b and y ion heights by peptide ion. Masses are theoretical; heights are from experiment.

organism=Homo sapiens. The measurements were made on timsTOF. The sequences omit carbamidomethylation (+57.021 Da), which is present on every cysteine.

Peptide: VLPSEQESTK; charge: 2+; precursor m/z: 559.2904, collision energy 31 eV
```
905.421; 999 y8
335.193; 556 y3
808.368; 556 y7
971.468; 496 b9
721.336; 351 y6
592.294; 238 y5
464.235; 232 y4
```

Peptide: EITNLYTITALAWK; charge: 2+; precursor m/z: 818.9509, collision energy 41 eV
```
689.398; 999 y6
903.530; 671 y8
517.313; 597 y4
1293.720; 567 y11
1066.593; 462 y9
```

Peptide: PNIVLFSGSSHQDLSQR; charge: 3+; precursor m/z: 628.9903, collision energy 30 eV
```
780.892; 999 y14 2+
731.358; 655 y13 2+
325.187; 423 b3
674.816; 417 y12 2+
424.255; 215 b4
212.103; 197 b2
883.438; 163 y7
601.281; 158 y11 2+
442.223; 136 y7 2+
390.210; 123 y3
618.321; 116 y5
894.455; 108 y16 2+
746.379; 106 y6
634.325; 102 b12 2+
837.434; 99 y15 2+
557.765; 98 y10 2+
537.340; 87 b5
503.294; 82 y4
303.178; 78 y2
529.255; 70 y9 2+
1057.502; 70 y9
1461.708; 70 y13
691.839; 59 b13 2+
771.440; 54 b7
1201.556; 54 y11
748.381; 45 b14 2+
684.408; 44 b6
970.470; 43 y8
485.739; 42 y8 2+
570.296; 37 b11 2+
1114.524; 28 y10
1348.624; 25 y12
791.897; 21 b15 2+
```

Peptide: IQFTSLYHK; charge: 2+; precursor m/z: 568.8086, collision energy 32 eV
```
895.467; 999 y7
284.172; 338 y2
447.235; 326 y3
748.399; 312 y6
647.351; 304 y5
1023.526; 255 y8
242.150; 162 b2
389.218; 162 b3
853.445; 116 b7
560.319; 114 y4
```

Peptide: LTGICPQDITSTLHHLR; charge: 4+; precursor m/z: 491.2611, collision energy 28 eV
```
539.312; 999 y9 2+
964.532; 884 y8
660.855; 776 y11 2+
770.387; 730 b7
385.245; 699 b4
596.825; 653 y10 2+
425.262; 592 y3
562.321; 569 y4
482.770; 553 y8 2+
642.328; 446 b6
288.203; 438 y2
885.413; 438 b8
789.396; 400 y13 2+
272.160; 346 b3
545.275; 346 b5
776.453; 330 y6
675.405; 323 y5
863.485; 77 y7
```

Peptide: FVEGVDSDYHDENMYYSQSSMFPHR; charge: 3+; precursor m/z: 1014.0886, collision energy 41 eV
```
409.231; 999 y3
701.814; 957 y11 2+
1333.040; 957 y22 2+
754.302; 935 b13 2+
538.751; 903 y9 2+
774.372; 733 y6
556.299; 659 y4
1447.095; 648 y24 2+
532.277; 584 b5
247.144; 521 b2
819.822; 510 b14 2+
647.304; 414 b6
861.404; 308 y7
1076.494; 266 y9
989.462; 191 y8
687.340; 106 y5
```

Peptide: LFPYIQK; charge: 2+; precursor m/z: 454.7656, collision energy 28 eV
```
648.372; 999 y5
388.255; 456 y3
275.171; 399 y2
551.319; 345 y4
795.440; 206 y6
```

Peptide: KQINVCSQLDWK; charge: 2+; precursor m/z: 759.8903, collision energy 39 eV
```
776.394; 999 y6
333.192; 794 y2
1186.589; 595 b10
936.424; 531 y7
370.245; 453 b3
448.219; 439 y3
958.477; 439 b8
484.288; 425 b4
1149.536; 361 y9
561.303; 347 y4
743.387; 326 b6
583.356; 177 b5
830.419; 170 b7
1035.493; 64 y8
```

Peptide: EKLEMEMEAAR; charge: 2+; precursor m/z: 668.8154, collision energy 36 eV
```
317.193; 999 y3
446.236; 969 y4
1079.486; 781 y9
577.276; 751 y5
706.319; 676 y6
966.402; 608 y8
631.312; 533 b5
371.229; 390 b3
258.145; 338 b2
837.359; 300 y7
500.271; 255 b4
891.395; 203 b7
```

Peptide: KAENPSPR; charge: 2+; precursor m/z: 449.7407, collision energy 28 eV
```
770.379; 999 y7
699.342; 434 y6
456.257; 394 y4
272.172; 355 y2
570.299; 230 y5
```

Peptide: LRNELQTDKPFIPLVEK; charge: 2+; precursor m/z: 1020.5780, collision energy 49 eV
```
585.361; 999 y5
855.468; 805 b7
942.566; 724 y8
1098.590; 612 b9
698.445; 540 y6
375.224; 479 y3
970.495; 449 b8
754.421; 357 b6
1455.795; 92 b12
```